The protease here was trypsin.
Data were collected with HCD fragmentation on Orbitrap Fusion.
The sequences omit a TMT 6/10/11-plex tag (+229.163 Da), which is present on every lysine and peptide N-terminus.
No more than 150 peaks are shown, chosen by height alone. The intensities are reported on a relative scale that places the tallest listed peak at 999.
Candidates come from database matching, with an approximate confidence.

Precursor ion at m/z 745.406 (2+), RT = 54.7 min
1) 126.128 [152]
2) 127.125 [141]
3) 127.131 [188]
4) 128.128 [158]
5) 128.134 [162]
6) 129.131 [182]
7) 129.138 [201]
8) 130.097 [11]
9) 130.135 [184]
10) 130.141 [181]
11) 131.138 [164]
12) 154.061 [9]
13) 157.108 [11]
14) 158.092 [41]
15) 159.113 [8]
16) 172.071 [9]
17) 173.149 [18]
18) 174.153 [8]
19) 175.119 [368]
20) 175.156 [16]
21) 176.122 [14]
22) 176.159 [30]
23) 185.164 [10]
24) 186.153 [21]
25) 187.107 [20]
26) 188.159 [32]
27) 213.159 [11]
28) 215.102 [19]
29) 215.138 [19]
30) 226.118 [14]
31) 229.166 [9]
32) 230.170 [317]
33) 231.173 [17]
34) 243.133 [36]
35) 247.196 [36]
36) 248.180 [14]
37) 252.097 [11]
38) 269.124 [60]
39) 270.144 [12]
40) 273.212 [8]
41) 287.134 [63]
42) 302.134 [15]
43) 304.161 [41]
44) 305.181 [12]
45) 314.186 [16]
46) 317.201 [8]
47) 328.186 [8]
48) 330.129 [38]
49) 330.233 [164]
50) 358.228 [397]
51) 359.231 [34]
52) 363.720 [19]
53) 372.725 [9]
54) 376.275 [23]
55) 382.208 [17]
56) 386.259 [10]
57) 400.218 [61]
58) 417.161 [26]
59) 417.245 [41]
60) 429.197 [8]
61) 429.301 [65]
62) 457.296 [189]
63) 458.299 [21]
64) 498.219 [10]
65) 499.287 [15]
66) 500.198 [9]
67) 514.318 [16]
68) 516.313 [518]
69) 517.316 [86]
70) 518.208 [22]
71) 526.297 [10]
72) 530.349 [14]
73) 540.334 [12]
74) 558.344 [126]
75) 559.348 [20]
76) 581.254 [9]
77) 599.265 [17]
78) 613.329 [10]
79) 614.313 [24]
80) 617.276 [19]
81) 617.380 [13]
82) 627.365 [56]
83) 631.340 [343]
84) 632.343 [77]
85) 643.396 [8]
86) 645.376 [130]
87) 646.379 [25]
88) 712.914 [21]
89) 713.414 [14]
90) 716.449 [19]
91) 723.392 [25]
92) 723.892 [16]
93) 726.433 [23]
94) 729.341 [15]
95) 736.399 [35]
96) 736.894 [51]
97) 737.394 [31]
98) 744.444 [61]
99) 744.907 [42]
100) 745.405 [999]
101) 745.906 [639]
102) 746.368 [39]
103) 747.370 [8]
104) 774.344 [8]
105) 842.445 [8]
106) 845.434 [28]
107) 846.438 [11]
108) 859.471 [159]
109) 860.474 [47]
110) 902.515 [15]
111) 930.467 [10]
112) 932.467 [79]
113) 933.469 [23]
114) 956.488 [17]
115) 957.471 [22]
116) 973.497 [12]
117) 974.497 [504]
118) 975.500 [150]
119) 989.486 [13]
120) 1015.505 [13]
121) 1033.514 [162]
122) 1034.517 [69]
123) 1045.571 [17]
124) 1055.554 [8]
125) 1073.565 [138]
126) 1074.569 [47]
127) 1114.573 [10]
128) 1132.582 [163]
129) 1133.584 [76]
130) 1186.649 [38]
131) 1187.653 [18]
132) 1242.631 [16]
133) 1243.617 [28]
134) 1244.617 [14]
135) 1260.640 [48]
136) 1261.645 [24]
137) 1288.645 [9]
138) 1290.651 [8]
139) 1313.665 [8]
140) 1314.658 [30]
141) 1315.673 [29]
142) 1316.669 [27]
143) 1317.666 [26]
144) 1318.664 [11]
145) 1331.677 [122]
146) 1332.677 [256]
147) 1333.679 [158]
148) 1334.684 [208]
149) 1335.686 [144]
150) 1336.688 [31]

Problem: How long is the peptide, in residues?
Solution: 11 residues in total.

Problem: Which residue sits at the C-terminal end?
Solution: Arginine, written R.

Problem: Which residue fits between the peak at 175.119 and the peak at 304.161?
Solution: They sit 129.042 apart, and that matches glutamate (E) (residue mass 129.043).

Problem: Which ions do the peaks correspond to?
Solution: y1 = 175.119; y2 = 304.161; y3 = 417.245; y4 = 516.313; y5 = 631.340; y7 = 845.434; y8 = 932.467; y9 = 1033.514; y10 = 1132.582; b1 = 358.228; b2 = 457.296; b3 = 558.344; b4 = 645.376; b6 = 859.471; b7 = 974.497; b8 = 1073.565; b9 = 1186.649; y1-H2O = 157.108; y1-NH3 = 158.092; y2-NH3 = 287.134; y3-NH3 = 400.218; y4-NH3 = 499.287; y5-H2O = 613.329; y5-NH3 = 614.313; y6-NH3 = 729.341; y9-H2O = 1015.505; y10-H2O = 1114.573; b3-H2O = 540.334; b4-H2O = 627.365; b5-H2O = 726.433; b6-NH3 = 842.445; b7-H2O = 956.488; b7-NH3 = 957.471; b8-H2O = 1055.554; a1 = 330.233; a2 = 429.301; a3 = 530.349; a4 = 617.380; a8 = 1045.571; parent-H2O++ = 736.399; parent-NH3++ = 736.894; parent++ = 745.405; int(SV-CO) = 159.113; int(VL-CO) = 185.164; int(SV) = 187.107; int(VL) = 213.159; int(VD) = 215.102; int(LE-CO) = 215.138; int(LE) = 243.133; int(SVD) = 302.134; int(DVL) = 328.186; int(VDD) = 330.129; int(SVDD) = 417.161; int(VDDV) = 429.197; cleaved tag = 230.170; tag reporter = 126.128; tag reporter = 127.125; tag reporter = 127.131; tag reporter = 128.128; tag reporter = 128.134; tag reporter = 129.131; tag reporter = 129.138; tag reporter = 130.135; tag reporter = 130.141; tag reporter = 131.138; y1 isotope = 176.122; cleaved tag isotope = 231.173; b1 isotope = 359.231; b2 isotope = 458.299; y4 isotope = 517.316; b3 isotope = 559.348; y5 isotope = 632.343; b4 isotope = 646.379; parent-NH3++ isotope = 737.394; parent++ isotope = 745.906; y7 isotope = 846.438; b6 isotope = 860.474; y8 isotope = 933.469; b7 isotope = 975.500; y9 isotope = 1034.517; b8 isotope = 1074.569; y10 isotope = 1133.584; b9 isotope = 1187.653

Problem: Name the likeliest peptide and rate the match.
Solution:
1. QVTSVDDVLER	confident, 99%

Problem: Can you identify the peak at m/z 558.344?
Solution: It is b3 at m/z 558.344: the first 3 residues (QVT), charge 1+.

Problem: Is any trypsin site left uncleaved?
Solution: No, none.

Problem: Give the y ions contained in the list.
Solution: y1, y2, y3, y4, y5, y7, y8, y9 and y10.

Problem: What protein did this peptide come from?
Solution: Uncharacterized protein, isoform T (CG3950, M9PDW8), residues 3033 to 3043; number of other genes with the same peptide: 2.